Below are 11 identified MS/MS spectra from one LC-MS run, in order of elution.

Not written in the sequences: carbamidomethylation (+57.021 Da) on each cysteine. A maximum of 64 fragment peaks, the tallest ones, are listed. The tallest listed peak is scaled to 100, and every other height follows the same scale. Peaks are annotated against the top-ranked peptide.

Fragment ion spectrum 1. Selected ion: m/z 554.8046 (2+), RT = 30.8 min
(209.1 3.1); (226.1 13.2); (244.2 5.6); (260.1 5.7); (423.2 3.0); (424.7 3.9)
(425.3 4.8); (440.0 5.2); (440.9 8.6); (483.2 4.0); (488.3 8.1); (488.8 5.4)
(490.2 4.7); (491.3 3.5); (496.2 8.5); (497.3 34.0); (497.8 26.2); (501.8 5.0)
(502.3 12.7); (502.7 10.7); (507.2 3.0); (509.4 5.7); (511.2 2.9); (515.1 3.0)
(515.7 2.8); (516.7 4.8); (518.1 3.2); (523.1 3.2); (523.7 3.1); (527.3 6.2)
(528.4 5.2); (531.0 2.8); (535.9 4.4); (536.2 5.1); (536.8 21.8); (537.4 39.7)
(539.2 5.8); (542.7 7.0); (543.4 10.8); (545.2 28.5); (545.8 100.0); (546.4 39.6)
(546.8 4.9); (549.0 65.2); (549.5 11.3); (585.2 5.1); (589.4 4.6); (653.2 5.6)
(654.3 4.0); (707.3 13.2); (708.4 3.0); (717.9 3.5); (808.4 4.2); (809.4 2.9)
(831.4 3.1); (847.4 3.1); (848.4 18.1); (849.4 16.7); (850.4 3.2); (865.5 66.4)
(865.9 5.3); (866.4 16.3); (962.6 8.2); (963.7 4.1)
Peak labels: 226.1 (b2-H2O+) | 244.2 (b2+) | 260.1 (y2+) | 423.2 (y3+) | 488.3 (y9-H2O++) | 497.3 (y9++) | 536.2 (y4+) | 545.8 (p-H2O++) | 707.3 (y6+) | 708.4 (y6+ 13C) | 808.4 (y7+) | 831.4 (b8-H2O+) | 847.4 (y8-H2O+) | 848.4 (y8-NH3+) | 865.5 (y8+) | 962.6 (b9+) | 963.7 (b9+ 13C)
Sequence: DKGTGNLYIK [99%]
Precursor mass error: +2.0 ppm
Observed mass: 1107.595 Da

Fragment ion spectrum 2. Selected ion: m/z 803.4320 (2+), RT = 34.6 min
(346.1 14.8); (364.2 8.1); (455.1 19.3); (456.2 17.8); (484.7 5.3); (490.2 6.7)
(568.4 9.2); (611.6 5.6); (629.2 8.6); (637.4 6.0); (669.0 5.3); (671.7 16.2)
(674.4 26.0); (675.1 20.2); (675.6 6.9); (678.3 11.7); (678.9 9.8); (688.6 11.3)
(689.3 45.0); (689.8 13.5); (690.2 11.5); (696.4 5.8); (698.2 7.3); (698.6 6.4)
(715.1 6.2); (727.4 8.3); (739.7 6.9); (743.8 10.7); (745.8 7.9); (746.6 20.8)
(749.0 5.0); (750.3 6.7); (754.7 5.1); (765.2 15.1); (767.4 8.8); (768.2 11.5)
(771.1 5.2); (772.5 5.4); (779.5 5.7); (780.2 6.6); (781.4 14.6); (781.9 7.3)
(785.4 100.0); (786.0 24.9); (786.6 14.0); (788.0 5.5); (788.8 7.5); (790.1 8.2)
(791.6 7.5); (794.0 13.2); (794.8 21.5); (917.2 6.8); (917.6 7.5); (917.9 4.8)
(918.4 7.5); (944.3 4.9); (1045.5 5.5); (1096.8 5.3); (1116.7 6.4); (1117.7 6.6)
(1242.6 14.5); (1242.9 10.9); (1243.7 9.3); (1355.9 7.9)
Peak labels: 346.1 (y3+) | 364.2 (b3+) | 490.2 (y5+) | 678.3 (y13++) | 689.3 (b6+) | 917.6 (y9+) | 1116.7 (b10+) | 1242.6 (y12+)
Sequence: HILPLDPSKDSGQAK [90%]
Precursor mass error: -1.7 ppm
Observed mass: 1604.849 Da

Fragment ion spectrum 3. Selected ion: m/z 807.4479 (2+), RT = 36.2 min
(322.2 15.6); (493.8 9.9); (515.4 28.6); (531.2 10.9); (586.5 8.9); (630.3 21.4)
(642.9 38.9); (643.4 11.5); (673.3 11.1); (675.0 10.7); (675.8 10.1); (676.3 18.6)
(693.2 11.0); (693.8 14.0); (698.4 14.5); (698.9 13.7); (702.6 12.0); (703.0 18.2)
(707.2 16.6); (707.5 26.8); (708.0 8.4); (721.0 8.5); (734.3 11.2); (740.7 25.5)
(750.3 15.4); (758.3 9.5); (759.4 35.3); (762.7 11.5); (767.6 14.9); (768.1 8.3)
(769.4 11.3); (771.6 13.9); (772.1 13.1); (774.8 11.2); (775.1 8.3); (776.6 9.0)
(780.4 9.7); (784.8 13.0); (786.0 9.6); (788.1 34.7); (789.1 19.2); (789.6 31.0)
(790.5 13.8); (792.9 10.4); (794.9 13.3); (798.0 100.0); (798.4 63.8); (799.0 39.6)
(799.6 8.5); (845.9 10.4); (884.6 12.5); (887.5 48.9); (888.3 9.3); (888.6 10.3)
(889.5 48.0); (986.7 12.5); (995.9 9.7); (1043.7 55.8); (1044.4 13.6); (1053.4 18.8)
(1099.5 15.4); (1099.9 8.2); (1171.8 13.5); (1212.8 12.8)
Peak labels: 493.8 (y8++) | 515.4 (y4+) | 586.5 (y10++) | 630.3 (y5+) | 642.9 (y11++) | 707.5 (y12++) | 759.4 (y6+) | 772.1 (y13++) | 798.0 (p-H2O++) | 887.5 (y7+) | 986.7 (y8+) | 1043.7 (y9+) | 1099.5 (b10+) | 1212.8 (b11+)
Sequence: AEELQGVKEDLKVR [99%]
Precursor mass error: +1.7 ppm
Observed mass: 1612.881 Da

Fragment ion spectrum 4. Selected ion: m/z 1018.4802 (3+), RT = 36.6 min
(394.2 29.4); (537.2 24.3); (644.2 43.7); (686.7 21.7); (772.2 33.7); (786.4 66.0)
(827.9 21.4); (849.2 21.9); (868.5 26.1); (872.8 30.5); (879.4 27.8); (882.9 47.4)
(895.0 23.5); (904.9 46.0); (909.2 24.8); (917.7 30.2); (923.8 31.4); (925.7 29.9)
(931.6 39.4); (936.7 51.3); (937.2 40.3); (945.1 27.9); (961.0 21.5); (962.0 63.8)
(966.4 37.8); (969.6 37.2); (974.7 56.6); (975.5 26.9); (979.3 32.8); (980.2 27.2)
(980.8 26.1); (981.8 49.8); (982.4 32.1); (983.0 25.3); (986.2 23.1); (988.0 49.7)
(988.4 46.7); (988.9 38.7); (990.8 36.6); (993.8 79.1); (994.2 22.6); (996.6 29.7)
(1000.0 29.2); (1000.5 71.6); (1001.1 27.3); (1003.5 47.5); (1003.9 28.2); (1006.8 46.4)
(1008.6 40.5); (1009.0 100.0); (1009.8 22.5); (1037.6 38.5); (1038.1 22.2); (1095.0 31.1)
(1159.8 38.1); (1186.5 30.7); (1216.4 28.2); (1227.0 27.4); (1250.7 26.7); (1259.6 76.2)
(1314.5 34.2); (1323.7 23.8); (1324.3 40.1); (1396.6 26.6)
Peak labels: 537.2 (b5+) | 772.2 (y15++) | 786.4 (y6+) | 849.2 (b8-NH3+) | 872.8 (y17++) | 925.7 (b20-H2O++) | 961.0 (b21-H2O++) | 1008.6 (y20++) | 1095.0 (y22++) | 1186.5 (y10+)
Sequence: MNYGASLEDGKSGSIGGAATANNTPEEQRK [90%]
Precursor mass error: +1.0 ppm
Observed mass: 3052.419 Da

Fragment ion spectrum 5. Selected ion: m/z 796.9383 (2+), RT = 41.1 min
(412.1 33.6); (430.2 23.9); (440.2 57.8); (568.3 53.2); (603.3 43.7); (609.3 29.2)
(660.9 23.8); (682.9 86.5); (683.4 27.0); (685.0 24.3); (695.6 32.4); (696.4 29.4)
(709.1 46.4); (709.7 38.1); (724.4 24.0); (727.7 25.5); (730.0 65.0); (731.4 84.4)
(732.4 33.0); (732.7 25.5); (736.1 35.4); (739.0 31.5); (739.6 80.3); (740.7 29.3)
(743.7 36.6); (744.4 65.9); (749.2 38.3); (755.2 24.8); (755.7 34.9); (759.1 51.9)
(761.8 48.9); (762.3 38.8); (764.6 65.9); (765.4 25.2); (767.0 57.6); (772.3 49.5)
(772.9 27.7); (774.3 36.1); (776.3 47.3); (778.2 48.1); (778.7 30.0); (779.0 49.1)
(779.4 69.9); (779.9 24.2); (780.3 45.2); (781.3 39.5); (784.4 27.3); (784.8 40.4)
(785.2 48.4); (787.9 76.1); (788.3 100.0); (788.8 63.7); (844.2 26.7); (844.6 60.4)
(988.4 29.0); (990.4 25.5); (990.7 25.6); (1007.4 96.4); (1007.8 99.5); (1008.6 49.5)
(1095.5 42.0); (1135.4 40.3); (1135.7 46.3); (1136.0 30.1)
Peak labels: 430.2 (a5+) | 568.3 (b6-H2O+ or y10++) | 603.3 (y6+) | 731.4 (y7+) | 732.4 (y7+ 13C) | 788.3 (p-H2O++) | 844.6 (y8+) | 990.7 (b9+) | 1007.8 (y9+) | 1008.6 (y9+ 13C) | 1135.7 (y10+)
Sequence: GGETIKYLQLQSGAK [90%]
Precursor mass error: +3.2 ppm
Observed mass: 1591.862 Da

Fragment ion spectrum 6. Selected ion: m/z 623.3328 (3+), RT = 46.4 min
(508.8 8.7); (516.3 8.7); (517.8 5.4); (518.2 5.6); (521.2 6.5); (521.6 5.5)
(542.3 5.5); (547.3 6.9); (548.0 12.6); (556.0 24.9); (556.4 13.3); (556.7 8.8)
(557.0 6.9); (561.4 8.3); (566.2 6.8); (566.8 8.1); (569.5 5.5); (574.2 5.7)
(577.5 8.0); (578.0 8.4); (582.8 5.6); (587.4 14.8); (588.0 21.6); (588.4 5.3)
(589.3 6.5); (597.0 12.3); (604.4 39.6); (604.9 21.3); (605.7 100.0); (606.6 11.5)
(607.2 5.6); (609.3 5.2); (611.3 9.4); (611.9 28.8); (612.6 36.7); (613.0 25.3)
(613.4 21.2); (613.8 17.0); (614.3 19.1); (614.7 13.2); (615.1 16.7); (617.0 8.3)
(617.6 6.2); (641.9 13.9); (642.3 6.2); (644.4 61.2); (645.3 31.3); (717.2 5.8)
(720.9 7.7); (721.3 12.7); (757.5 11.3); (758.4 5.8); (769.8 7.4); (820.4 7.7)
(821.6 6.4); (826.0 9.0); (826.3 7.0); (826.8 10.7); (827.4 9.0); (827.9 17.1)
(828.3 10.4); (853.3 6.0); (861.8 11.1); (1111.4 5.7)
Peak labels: 516.3 (y5+) | 556.4 (b11++) | 574.2 (b5-H2O+) | 587.4 (y6+) | 612.6 (b12++) | 644.4 (y7+) | 645.3 (y7+ 13C) | 757.5 (y8+) | 758.4 (y8+ 13C) | 826.0 (b17++) | 861.8 (b18++) | 1111.4 (b11+)
Sequence: NLHLNGNYGGALGANALAK [99%]
Precursor mass error: +3.5 ppm
Observed mass: 1866.977 Da

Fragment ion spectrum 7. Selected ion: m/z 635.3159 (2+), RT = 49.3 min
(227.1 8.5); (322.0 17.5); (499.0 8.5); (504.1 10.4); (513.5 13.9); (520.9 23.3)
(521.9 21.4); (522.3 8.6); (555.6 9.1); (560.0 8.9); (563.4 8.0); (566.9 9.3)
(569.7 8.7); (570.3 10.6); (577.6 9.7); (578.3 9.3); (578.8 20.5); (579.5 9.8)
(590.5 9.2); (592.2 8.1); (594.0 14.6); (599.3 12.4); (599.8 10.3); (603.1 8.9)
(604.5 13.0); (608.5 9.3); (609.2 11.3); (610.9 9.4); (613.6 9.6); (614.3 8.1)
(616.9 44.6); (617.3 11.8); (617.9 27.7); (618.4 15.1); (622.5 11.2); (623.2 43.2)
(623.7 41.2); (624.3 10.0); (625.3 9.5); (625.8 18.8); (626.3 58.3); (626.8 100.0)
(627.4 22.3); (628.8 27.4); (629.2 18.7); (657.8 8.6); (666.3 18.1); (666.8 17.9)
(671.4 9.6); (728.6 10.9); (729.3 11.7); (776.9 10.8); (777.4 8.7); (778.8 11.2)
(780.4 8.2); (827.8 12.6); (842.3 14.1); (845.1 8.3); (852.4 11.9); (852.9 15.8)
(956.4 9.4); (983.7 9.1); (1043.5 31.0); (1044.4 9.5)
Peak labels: 227.1 (b2+) | 322.0 (y2+) | 522.3 (y9++) | 578.8 (y10++) | 599.3 (b6+) | 626.8 (p-H2O++) | 671.4 (y5+) | 729.3 (b7-NH3+) | 842.3 (y7+) | 956.4 (y8+) | 1043.5 (y9+) | 1044.4 (y9+ 13C)
Sequence: LLSNNGFSDFR [99%]
Precursor mass error: +1.8 ppm
Observed mass: 1268.617 Da

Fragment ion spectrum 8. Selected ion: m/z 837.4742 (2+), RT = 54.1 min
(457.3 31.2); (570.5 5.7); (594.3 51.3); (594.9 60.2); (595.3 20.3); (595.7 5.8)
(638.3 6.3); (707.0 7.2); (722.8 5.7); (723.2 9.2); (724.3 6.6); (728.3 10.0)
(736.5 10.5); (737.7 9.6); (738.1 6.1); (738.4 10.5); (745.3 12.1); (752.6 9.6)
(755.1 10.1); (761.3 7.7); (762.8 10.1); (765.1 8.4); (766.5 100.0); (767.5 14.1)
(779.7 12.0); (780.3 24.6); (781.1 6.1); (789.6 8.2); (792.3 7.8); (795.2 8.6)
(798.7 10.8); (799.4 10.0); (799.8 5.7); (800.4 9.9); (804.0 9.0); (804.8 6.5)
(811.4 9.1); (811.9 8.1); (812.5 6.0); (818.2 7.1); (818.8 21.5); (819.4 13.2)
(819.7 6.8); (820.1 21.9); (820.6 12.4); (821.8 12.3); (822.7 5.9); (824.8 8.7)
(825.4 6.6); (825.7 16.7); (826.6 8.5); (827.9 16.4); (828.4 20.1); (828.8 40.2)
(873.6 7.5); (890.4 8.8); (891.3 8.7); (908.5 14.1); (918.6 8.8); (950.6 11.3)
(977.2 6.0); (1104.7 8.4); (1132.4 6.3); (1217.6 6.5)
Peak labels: 457.3 (y4+) | 570.5 (y5+) | 766.5 (y7+) | 767.5 (y7+ 13C) | 828.8 (p-H2O++) | 890.4 (b8-H2O+) | 908.5 (b8+) | 950.6 (y9+) | 1104.7 (b10+) | 1217.6 (b11+)
Sequence: FAFEQTAIPVIPGRK [90%]
Precursor mass error: +2.3 ppm
Observed mass: 1672.934 Da

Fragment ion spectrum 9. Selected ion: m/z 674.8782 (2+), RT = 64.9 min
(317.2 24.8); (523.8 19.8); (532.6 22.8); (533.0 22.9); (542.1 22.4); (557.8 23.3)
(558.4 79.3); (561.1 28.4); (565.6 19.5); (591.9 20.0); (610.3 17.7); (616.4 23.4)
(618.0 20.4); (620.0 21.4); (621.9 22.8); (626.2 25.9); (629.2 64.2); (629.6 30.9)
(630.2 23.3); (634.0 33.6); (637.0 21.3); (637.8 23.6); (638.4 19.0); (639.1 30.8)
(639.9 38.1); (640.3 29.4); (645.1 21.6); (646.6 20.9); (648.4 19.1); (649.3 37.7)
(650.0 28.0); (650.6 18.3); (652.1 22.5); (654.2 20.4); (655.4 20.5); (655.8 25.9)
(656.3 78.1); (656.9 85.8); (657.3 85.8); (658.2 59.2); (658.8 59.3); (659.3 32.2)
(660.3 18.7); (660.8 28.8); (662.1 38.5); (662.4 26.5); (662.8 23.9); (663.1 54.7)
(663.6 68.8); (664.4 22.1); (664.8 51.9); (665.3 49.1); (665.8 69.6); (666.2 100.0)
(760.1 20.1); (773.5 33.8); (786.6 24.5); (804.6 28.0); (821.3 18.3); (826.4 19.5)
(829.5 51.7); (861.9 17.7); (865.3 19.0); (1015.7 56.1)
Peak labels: 317.2 (y3+) | 557.8 (y12++) | 558.4 (y6+) | 629.2 (y7+) | 666.2 (p-H2O++) | 829.5 (y9+) | 1015.7 (y11+)
Sequence: FSVDASLAGAIIGK [90%]
Precursor mass error: +1.5 ppm
Observed mass: 1347.742 Da

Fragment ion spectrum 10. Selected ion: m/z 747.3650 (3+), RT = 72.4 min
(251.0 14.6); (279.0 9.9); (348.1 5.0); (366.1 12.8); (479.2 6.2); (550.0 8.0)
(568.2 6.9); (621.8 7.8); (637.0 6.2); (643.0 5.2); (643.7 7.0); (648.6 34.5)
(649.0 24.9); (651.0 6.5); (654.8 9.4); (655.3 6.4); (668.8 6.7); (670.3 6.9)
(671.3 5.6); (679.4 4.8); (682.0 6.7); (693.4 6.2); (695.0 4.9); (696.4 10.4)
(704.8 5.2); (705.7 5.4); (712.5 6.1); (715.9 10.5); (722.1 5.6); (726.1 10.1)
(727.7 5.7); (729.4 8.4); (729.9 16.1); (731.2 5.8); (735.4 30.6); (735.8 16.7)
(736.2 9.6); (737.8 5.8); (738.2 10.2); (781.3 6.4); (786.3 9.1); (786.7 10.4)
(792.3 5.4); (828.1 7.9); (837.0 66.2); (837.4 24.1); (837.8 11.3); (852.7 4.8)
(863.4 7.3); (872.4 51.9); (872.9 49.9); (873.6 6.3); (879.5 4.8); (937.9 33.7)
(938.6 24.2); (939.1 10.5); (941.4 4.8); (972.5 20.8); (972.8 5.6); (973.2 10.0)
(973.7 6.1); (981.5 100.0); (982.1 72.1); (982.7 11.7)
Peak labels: 251.0 (a2+) | 279.0 (b2+) | 348.1 (b3-H2O+) | 366.1 (b3+) | 479.2 (b4-H2O+) | 550.0 (b5-H2O+) | 568.2 (b5+) | 654.8 (y18+++) | 693.4 (y12++) | 786.7 (y14++) | 837.0 (y15++) | 872.9 (y16++) | 937.9 (y17++) | 972.5 (y18-H2O++) | 981.5 (y18++)
Sequence: DYSMATADVVDAEVRELVEK [90%]
Precursor mass error: +2.4 ppm
Observed mass: 2239.073 Da

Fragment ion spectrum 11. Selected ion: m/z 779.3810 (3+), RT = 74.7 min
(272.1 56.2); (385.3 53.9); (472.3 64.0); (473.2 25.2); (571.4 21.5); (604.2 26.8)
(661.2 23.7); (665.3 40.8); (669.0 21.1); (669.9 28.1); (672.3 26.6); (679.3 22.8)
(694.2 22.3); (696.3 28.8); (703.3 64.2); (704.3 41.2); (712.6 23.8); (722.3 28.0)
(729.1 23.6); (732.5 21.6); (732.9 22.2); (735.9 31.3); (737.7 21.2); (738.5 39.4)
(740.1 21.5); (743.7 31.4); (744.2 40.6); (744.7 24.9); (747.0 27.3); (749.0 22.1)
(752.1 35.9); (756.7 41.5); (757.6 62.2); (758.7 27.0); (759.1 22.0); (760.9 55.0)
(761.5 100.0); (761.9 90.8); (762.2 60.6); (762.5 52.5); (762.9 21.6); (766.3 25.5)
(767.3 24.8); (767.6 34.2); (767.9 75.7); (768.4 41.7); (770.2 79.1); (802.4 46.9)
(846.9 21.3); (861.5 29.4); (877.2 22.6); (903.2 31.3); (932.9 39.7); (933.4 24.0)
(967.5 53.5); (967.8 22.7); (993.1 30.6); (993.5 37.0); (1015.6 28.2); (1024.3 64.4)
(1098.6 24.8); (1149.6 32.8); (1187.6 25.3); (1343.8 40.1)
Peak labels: 272.1 (y2+) | 385.3 (y3+) | 472.3 (y4+) | 473.2 (y4+ 13C) | 571.4 (y5+) | 604.2 (b5+) | 672.3 (b13++) | 703.3 (b6+) | 767.9 (y14++) | 802.4 (b7+) | 861.5 (y7-NH3+) | 932.9 (b17++) | 967.5 (y18++ or b18-H2O++) | 993.5 (y8+) | 1149.6 (y10+) | 1187.6 (b11+) | 1343.8 (b13+)
Sequence: (+42.01)-METEAVVNTVAGVDCFVSLPR [99%]
Precursor mass error: +1.0 ppm
Observed mass: 2335.121 Da

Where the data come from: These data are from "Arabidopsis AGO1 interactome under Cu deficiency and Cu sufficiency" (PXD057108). The origin of the sample is Arabidopsis thaliana. Experimental condition: strain: Col-0; material: seedlings; time: 12 days growth; extract: Strep-Tactin affinity purification of TST-AGO1 complexes. Peptides were produced with trypsin as the protease. Spectra from Orbitrap Fusion, fragmentation method CID. Low-resolution MS/MS; allow 0.5 m/z on fragment masses.